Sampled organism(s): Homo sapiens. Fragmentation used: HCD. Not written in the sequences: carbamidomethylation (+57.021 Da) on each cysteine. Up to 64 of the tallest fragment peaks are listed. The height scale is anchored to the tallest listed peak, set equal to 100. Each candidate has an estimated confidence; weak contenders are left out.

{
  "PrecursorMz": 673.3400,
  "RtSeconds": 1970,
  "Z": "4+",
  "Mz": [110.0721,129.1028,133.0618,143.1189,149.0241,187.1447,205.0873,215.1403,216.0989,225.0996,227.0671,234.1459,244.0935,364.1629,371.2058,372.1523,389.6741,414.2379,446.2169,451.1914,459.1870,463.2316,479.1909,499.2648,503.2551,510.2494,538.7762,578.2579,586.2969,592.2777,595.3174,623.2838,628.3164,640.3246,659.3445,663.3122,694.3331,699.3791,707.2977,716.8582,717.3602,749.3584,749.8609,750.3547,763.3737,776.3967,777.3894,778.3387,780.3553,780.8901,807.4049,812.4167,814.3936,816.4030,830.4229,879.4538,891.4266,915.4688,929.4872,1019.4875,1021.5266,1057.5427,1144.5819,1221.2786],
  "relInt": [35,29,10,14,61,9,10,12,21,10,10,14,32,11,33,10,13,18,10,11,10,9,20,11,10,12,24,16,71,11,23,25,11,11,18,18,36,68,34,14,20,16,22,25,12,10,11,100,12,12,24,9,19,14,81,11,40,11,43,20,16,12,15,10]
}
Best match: (carb)-LKDPEHVEALQDQSQVMLSQHSK 0.99
Modified residues: carbamylation on the N-terminus | Molecular formula: C113H184N34O40S | Calculated mass: 2689.3130 Da | Intensity explained: 44% | Bonds covered: 11 of 22 | Protein: Photoreceptor-specific nuclear receptor (NR2E3, Q9Y5X4) | Location: 336-358 | Organism: Homo sapiens | Observed mass: 2689.331 Da
Peak assignments:
* 234.1459 = y2
* 371.2058 = y3
* 499.2648 = y4
* 586.2969 = y5
* 699.3791 = y6
* 830.4229 = y7
* 929.4872 = y8
* 1057.5427 = y9
* 1144.5819 = y10
* 694.3331 = y12²⁺
* 463.2316 = y12³⁺
* 763.3737 = b6
* 812.4167 = y7-H2O
* 628.3164 = y11-NH3²⁺
* 749.3584 = y13-H2O²⁺
* 749.8609 = y13-NH3²⁺
* 129.1028 = a1
* 364.1629 = int. PEH
* 372.1523 = int. QDQ
* 459.1870 = int. QDQS
* 479.1909 = int. DPEH
* 592.2777 = int. PEHVE
* 663.3122 = int. PEHVEA
* 110.0721 = imm(H)